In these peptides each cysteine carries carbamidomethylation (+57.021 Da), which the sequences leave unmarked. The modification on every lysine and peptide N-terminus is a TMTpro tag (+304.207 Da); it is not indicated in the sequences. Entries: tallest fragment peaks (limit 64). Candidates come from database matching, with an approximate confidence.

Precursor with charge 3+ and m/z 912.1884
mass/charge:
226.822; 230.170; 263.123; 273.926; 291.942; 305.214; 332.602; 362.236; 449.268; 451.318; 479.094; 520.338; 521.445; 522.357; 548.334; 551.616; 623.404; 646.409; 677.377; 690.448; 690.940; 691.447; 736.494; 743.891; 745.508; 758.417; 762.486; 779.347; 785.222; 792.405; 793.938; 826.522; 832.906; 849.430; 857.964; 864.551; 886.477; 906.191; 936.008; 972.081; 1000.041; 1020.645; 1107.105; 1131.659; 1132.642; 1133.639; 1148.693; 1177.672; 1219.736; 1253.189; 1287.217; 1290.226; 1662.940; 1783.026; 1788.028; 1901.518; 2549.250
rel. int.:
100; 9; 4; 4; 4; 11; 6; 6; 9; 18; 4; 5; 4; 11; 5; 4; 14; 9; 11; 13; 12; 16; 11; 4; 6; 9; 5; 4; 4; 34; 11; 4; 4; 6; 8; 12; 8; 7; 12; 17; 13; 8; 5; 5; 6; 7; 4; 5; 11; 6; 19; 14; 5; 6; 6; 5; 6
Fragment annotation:
305.214	intact tag
362.236	b(1)
449.268	b(2)
451.318	y(1)
520.338	a(3)
522.357	y(2)
548.334	b(3)
623.404	y(3)
677.377	b(4)
736.494	y(4)
758.417	b(9)^2+
792.405	b(5)
793.938	b(10)^2+
826.522	y(10)^2+
849.430	b(6)
857.964	b(11)^2+
864.551	y(5)
886.477	b(12)^2+
906.191	precursor-H2O^3+
936.008	b(13)^2+
972.081	y(13)^2+
1000.041	b(14)^2+
1020.645	y(7)
1107.105	b(16)^2+
1131.659	y(8)-NH3
1148.693	y(8)
1219.736	y(9)
Suggested sequence: GSVEN(+0.98)GAYKAQGVQLTAK - confident, 99%
Mods: deamidation on N5; Molecular formula: C102[13C]21H203N25[15N]6O37; Backbone bonds with an ion: 16 of 17; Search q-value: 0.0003

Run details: Protease: trypsin. The instrument in this experiment was Orbitrap Fusion Lumos.